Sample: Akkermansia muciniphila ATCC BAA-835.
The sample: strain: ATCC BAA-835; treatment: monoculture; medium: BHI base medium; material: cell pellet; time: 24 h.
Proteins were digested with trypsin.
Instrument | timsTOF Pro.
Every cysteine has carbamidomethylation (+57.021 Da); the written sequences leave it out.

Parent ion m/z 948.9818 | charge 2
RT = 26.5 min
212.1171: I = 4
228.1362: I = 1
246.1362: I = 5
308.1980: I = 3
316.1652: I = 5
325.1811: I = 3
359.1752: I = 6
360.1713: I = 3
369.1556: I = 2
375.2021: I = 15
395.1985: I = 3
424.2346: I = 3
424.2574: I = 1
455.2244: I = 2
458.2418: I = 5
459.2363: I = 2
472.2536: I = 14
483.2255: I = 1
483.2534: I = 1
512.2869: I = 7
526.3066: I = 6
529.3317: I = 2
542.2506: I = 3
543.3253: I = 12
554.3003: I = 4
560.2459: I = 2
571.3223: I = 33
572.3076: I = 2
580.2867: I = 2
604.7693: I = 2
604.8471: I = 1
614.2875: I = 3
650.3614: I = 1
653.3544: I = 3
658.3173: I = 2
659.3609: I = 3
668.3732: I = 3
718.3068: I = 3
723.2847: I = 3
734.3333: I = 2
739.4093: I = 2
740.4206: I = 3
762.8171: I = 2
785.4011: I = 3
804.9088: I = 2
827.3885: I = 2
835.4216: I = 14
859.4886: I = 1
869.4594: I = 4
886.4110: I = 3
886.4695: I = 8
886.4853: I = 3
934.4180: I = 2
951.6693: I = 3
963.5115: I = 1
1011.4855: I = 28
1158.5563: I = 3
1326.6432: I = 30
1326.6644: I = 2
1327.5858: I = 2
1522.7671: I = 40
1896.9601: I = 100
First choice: INFPVPAFPEGASFFTR
P(correct): 99%
Other candidates: none close
Modified residues: none | Chemical formula: C92H129N21O23 | Monoisotopic mass: 1895.9570 Da | Mass error: -4.2 ppm | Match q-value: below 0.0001 | Protein's organism: Akkermansia muciniphila | Observed mass: 1895.949 Da | Order not fixed by the main ion series: I1-N2, P9-E10, G11-R17
Identified fragments: 785.4011: y7; 1011.4855: y9; 1158.5563: y10; 1326.6432: y12; 1522.7671: y14; 835.4216: y15(2+); 228.1362: b2; 375.2021: b3; 472.2536: b4; 571.3223: b5; 668.3732: b6; 739.4093: b7; 886.4853: b8; 455.2244: b4-NH3; 554.3003: b5-NH3; 650.3614: b6-H2O; 869.4594: b8-NH3; 543.3253: a5; 1896.9601: parent; 316.1652: internal-PAF; 458.2418: internal-NFPV; 483.2255: internal-SFFT; 512.2869: internal-PVPAF